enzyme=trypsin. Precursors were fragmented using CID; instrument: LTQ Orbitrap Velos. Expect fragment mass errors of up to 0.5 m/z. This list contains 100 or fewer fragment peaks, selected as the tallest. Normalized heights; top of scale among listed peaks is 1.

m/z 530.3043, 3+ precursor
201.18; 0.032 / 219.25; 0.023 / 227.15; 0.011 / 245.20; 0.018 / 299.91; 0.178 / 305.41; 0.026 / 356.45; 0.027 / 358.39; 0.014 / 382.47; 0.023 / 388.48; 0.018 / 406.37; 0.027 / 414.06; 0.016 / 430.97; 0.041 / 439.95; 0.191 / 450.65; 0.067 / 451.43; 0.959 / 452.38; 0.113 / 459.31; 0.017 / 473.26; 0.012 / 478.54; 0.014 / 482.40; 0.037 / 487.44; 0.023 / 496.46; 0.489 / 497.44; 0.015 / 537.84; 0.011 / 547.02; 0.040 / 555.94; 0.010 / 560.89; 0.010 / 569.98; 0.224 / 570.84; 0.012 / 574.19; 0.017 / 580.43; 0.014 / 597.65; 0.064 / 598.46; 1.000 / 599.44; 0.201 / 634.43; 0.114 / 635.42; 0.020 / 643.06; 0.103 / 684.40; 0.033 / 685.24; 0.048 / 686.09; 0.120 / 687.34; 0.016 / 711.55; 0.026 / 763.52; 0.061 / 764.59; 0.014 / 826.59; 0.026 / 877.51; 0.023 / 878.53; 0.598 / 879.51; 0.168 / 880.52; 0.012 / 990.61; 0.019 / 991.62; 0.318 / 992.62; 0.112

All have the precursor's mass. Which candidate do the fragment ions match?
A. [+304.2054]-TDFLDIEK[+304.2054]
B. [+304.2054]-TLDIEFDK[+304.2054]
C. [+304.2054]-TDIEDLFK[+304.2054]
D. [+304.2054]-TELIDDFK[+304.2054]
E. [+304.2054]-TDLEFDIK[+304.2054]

Answer: C

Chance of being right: 0.99
Fragment annotation: {"299.91": "y(2) 2+", "356.45": "y(3) 2+", "382.47": "b(4) 2+", "406.37": "b(1)", "430.97": "b(5)-H2O 2+", "439.95": "b(5) 2+", "451.43": "y(1)", "452.38": "y(1) isotope", "487.44": "b(6)-H2O 2+", "496.46": "b(6) 2+", "569.98": "b(7) 2+", "598.46": "y(2)", "599.44": "y(2) isotope", "634.43": "b(3)", "635.42": "b(3) isotope", "711.55": "y(3)", "763.52": "b(4)", "764.59": "b(4) isotope", "826.59": "y(4)", "878.53": "b(5)", "879.51": "b(5) isotope", "991.62": "b(6)", "992.62": "b(6) isotope"}